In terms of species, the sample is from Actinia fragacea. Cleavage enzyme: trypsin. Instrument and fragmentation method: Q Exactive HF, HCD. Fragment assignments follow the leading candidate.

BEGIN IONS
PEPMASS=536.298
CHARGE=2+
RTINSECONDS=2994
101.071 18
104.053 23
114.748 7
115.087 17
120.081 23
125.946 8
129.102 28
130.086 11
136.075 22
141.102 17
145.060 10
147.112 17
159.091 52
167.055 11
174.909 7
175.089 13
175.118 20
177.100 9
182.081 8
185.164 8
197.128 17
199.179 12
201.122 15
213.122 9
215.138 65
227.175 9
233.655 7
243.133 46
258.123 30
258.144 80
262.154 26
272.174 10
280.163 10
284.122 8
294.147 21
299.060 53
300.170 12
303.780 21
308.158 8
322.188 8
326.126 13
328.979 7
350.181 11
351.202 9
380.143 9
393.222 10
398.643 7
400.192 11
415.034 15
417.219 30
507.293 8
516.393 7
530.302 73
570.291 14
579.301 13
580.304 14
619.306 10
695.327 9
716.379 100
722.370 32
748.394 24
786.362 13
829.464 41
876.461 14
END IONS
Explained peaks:
y1 +R	175.118
y3 +NQ	417.219
y4 +L	530.302
y5 +W	716.379
y6 +I	829.464
b2 +EL	243.133
y3-NH3	400.192
y5-NH3²⁺	350.181
a2	215.138
imm. Q	101.071
imm. W	159.091
Peptide: ELIWLNQR, 98%
Calculated monoisotopic mass: 1070.5873 Da | Share of listed intensity explained: 36% | Protein match: Nesprin-1-like (LOC116308019, A0A6P8J3K3) | Neutral mass: 1070.581 Da | Residues whose order the peaks leave open: E1-L2, N6-Q7